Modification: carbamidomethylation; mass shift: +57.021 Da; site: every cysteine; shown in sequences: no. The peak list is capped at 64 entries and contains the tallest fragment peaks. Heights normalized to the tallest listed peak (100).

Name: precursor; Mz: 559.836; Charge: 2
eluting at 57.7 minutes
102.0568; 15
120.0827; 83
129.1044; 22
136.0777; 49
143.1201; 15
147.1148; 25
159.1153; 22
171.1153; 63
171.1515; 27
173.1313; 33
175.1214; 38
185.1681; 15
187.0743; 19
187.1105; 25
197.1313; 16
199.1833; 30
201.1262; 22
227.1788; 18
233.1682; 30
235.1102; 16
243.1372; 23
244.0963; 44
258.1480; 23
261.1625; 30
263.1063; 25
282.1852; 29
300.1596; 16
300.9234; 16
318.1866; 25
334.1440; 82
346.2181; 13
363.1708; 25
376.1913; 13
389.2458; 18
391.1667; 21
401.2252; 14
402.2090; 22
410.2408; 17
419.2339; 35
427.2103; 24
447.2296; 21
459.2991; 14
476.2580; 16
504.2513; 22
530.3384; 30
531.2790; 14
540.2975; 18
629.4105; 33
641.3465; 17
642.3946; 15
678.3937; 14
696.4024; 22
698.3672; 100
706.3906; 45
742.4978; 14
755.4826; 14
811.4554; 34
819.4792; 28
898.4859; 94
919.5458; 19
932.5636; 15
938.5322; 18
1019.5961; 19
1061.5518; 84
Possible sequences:
* VSLIM(ox)AVLEK (confidence 99%)
Theoretical neutral mass: 1117.6417 Da | Bonds covered: 6 of 9 | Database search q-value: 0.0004 | Observed mass: 1117.657 Da | Stretches of unproven order: M5-V7, L8-E9
Ion assignments:
  147.1148 y1
  389.2458 y3
  706.3906 y6
  819.4792 y7
  410.2408 y7(2+)
  932.5636 y8
  1019.5961 y9
  187.1105 b2
  129.1044 y1-18
  258.1480 y2-18
  642.3946 y6-64
  755.4826 y7-64
  282.1852 b3-18
  159.1153 a2
  102.0568 imm E
Probably mixed in: IGADFLYSLGTLHDR (3+, m/z 559.97): b2 171.1153, y1 175.1214, y3 427.2103, b5 504.2513, y4 540.2975, y5 641.3465, y6 698.3672, y7 811.4554, y8 898.4859, y9 1061.5518

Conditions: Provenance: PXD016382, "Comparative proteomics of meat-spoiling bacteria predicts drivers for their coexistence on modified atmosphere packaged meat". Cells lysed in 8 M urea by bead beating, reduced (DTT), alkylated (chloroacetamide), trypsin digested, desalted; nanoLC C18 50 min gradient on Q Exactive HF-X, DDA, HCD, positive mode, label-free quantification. Sample details: material: bacterial cells; medium: meat simulation medium; time: exponential growth phase. The protein sample was treated with trypsin for digestion. Instrument: Q Exactive HF-X (fragmentation by HCD).